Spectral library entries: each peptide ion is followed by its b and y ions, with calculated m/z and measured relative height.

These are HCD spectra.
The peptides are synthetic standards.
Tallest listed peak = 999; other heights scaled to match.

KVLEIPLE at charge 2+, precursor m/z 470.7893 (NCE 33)
> 148.060 480 (y1)
> 228.171 20 (b2)
> 261.145 150 (y2)
> 340.721 10 (b6^2+)
> 341.255 60 (b3)
> 358.197 320 (y3)
> 470.297 230 (b4)
> 471.281 90 (y4)
> 583.381 999 (b5)
> 680.434 160 (b6)
> 793.518 100 (b7)

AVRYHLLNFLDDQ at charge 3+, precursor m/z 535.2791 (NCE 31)
> 147.076 340 (y1)
> 171.113 30 (b2)
> 262.103 110 (y2)
> 314.172 60 (b5^2+)
> 327.214 30 (b3)
> 370.714 140 (b6^2+)
> 427.256 170 (b7^2+)
> 484.277 999 (b8^2+)
> 490.277 20 (b4)
> 557.811 719 (b9^2+)
> 614.353 90 (b10^2+)
> 627.336 150 (b5)
> 671.867 260 (b11^2+)
> 729.380 190 (b12^2+)
> 740.420 160 (b6)
> 853.504 150 (b7)
> 967.547 80 (b8)
> 1114.616 30 (b9)

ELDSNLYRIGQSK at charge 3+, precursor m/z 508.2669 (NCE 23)
> 234.145 10 (y2)
> 243.134 40 (b2)
> 344.709 110 (y6^2+)
> 419.225 50 (y4)
> 426.240 290 (y7^2+)
> 482.782 260 (y8^2+)
> 532.309 40 (y5)
> 539.804 300 (y9^2+)
> 583.320 480 (y10^2+)
> 640.833 999 (y11^2+)
> 697.375 30 (y12^2+)

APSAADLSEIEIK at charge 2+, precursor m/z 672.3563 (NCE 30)
> 147.113 349 (y1)
> 169.097 372 (b2)
> 256.129 325 (b3)
> 260.197 302 (y2)
> 327.166 232 (b4)
> 389.239 116 (y3)
> 398.203 70 (b5)
> 502.324 163 (y4)
> 513.230 93 (b6)
> 626.314 23 (b7)
> 631.366 70 (y5)
> 636.838 999 (y12^2+)
> 718.398 302 (y6)
> 831.482 256 (y7)
> 946.509 511 (y8)
> 1017.546 534 (y9)
> 1084.516 93 (b11)
> 1088.583 349 (y10)
> 1175.615 697 (y11)

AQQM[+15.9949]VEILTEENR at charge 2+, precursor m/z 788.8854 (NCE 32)
> 175.119 110 (y1)
> 200.103 470 (b2)
> 289.162 260 (y2)
> 328.162 340 (b3)
> 418.204 200 (y3)
> 475.197 230 (b4)
> 547.247 250 (y4)
> 574.265 80 (b5)
> 648.295 719 (y5)
> 689.338 40 (y11^2+)
> 703.308 60 (b6)
> 761.379 869 (y6)
> 816.392 40 (b7)
> 874.463 619 (y7)
> 929.476 20 (b8)
> 1003.505 999 (y8)
> 1102.574 639 (y9)
> 1249.609 200 (y10)
> 1377.668 110 (y11)

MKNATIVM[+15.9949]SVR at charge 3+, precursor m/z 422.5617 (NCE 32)
> 175.119 392 (y1)
> 254.631 25 (y4^2+)
> 260.143 114 (b2)
> 273.639 51 (b5^2+)
> 274.187 89 (y2)
> 304.165 164 (y5^2+)
> 361.219 683 (y3)
> 374.186 38 (b3)
> 508.255 999 (y4)
> 546.270 240 (b5)
> 567.819 13 (y10^2+)
> 607.323 506 (y5)
> 659.354 228 (b6)
> 720.407 89 (y6)
> 758.423 38 (b7)

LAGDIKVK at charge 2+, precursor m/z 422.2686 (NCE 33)
> 147.113 190 (y1)
> 185.128 340 (b2)
> 242.150 40 (b3)
> 246.181 160 (y2)
> 301.697 20 (y5^2+)
> 330.208 70 (y6^2+)
> 357.177 220 (b4)
> 365.727 110 (y7^2+)
> 374.276 270 (y3)
> 487.360 410 (y4)
> 602.387 90 (y5)
> 659.409 949 (y6)
> 697.424 20 (b7)
> 730.446 999 (y7)

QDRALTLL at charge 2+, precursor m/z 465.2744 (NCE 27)
> 132.102 659 (y1)
> 245.186 270 (y2)
> 292.661 30 (b5^2+)
> 343.185 90 (b6^2+)
> 399.727 40 (b7^2+)
> 471.231 60 (b4)
> 584.315 220 (b5)
> 685.363 999 (b6)
> 798.447 669 (b7)

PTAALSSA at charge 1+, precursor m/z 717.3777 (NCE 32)
> 177.087 20 (y2)
> 199.108 110 (b2)
> 264.119 50 (y3)
> 270.145 380 (b3)
> 341.182 999 (b4)
> 377.203 30 (y4)
> 448.240 20 (y5)
> 454.266 250 (b5)
> 541.298 100 (b6)
> 628.330 20 (b7)